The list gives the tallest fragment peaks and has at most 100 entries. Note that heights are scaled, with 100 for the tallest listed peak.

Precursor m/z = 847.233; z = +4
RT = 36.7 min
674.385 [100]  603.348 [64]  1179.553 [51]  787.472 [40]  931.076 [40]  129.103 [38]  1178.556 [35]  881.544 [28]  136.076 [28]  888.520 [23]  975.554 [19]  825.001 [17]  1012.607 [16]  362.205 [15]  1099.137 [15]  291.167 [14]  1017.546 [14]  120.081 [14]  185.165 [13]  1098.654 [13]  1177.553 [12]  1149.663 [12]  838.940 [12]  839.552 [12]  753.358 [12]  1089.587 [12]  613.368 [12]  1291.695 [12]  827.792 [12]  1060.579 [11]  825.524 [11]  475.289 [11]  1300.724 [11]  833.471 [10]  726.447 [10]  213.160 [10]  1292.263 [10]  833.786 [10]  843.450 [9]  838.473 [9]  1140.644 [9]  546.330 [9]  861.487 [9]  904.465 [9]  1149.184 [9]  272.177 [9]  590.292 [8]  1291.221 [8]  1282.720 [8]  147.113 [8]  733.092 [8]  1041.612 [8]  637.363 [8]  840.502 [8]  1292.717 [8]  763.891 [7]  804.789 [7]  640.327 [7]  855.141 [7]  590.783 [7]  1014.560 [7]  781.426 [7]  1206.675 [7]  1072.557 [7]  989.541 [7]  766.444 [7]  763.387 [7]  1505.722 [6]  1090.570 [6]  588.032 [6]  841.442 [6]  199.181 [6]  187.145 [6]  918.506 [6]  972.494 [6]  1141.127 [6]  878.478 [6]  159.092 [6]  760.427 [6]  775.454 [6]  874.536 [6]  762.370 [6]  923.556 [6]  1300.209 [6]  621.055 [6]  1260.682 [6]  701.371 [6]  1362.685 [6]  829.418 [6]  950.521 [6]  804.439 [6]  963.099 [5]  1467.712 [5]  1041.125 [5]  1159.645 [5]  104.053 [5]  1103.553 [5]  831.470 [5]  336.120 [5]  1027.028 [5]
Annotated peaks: 147.113 y1+ | 291.167 y3+ | 362.205 y4+ | 475.289 y5+ | 546.330 y6+ | 603.348 y7+ | 674.385 y8+ | 787.472 y9+ | 888.520 y10+ | 975.554 y11+ | 1089.587 y12+ | 1362.685 y15+ | 763.387 y16++ | 726.447 b6+ | 775.454 b13++ | 825.001 b14++ | 881.544 b15++ | 588.032 b15+++ | 931.076 b16++ | 621.055 b16+++ | 1012.607 b17++ | 1041.125 b18++ | 766.444 b20+++ | 833.471 b22+++ | 1300.209 b23++ | 129.103 y1-H2O+ | 1072.557 y12-NH3+ | 1140.644 b20-NH3++ | 1291.221 b23-H2O++ | 1291.695 b23-NH3++ | 185.165 internal-LV-CO | 213.160 internal-LV | 336.120 internal-YGD | 136.076 Imm-Y | 763.891 y16++ isotope
Peptide: KIEEILLKEKPDLVLVYGDTNSTIAGALAGSK
Match confidence: 99%
Elemental formula: C152H257N37O49
Bond coverage: 18 of 31
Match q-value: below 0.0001

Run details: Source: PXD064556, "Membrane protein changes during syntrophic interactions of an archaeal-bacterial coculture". The study's record names Nitratidesulfovibrio vulgaris str. Hildenborough and Methanococcus maripaludis S2. Conditions of this sample: treatment: monoculture; material: whole cells; medium: CCMA medium, anaerobic, 37 °C; time: stationary phase. Peptides were produced with trypsin as the protease. Spectra from Orbitrap Exploris 480, fragmentation method HCD.